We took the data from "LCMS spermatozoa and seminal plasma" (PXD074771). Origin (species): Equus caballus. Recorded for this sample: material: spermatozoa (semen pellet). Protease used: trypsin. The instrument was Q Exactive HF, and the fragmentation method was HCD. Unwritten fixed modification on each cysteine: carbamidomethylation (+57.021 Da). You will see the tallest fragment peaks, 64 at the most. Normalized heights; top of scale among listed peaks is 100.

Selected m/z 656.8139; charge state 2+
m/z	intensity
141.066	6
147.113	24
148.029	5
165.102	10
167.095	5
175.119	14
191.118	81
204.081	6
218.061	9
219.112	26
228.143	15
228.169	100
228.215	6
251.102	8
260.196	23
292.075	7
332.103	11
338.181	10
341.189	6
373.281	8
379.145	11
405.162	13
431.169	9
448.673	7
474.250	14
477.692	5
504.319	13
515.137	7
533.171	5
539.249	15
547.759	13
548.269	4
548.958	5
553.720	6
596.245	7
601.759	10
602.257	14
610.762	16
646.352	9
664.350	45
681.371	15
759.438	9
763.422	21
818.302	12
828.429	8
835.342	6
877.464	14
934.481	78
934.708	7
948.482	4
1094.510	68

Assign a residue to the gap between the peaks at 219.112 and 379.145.
Observed 160.033, residue mass 160.031, matched to cysteine (C) with carbamidomethylation.

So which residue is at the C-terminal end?
Lysine, K.

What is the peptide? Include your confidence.
AFCGNVCMLLK
Chance of being right: 99%

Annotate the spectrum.
147.113 is y1; 260.196 is y2; 373.281 is y3; 504.319 is y4; 664.350 is y5; 763.422 is y6; 877.464 is y7; 934.481 is y8; 1094.510 is y9; 547.759 is y9++; 219.112 is b2; 379.145 is b3; 539.249 is y9-NH3++; 191.118 is a2; 218.061 is internal-CG; 332.103 is internal-CGN; 405.162 is internal-CML; 431.169 is internal-CGNV